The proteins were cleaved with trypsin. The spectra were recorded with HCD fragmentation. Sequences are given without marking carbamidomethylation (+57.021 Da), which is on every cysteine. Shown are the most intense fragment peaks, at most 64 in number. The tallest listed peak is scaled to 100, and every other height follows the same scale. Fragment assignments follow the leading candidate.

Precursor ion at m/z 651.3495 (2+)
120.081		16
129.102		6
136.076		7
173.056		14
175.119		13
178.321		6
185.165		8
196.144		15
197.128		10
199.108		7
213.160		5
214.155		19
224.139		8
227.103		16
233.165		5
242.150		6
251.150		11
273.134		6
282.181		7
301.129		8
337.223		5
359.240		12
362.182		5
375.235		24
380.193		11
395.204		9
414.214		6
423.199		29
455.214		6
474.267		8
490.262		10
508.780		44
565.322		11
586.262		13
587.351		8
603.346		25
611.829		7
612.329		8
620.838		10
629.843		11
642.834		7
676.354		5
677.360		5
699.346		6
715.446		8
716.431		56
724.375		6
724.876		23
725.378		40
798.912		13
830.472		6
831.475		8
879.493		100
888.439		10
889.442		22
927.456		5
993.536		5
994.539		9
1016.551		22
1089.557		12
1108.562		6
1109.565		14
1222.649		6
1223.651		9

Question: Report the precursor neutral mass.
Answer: 1300.684 Da [(m/z − 1.00728) × 2].

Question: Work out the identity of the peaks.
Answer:
175.119: y1
375.235: y3
490.262: y4
603.346: y5
716.431: y6
879.493: y7
1016.551: y8
508.780: y8^2
565.322: y9^2
173.056: b1
423.199: b3
586.262: b4
699.346: b5
927.456: b7
1109.565: b9-H2O
395.204: a3
642.834: precursor-NH3^2
251.150: int LH
273.134: int HY-CO
301.129: int HY
414.214: int LHY
136.076: Imm-Y

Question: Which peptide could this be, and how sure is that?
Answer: (+43.01)-ELHYLLDLSR
Match probability: 0.90

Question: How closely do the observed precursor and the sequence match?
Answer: Theory gives m/z 651.3461; the error is then +5.3 ppm.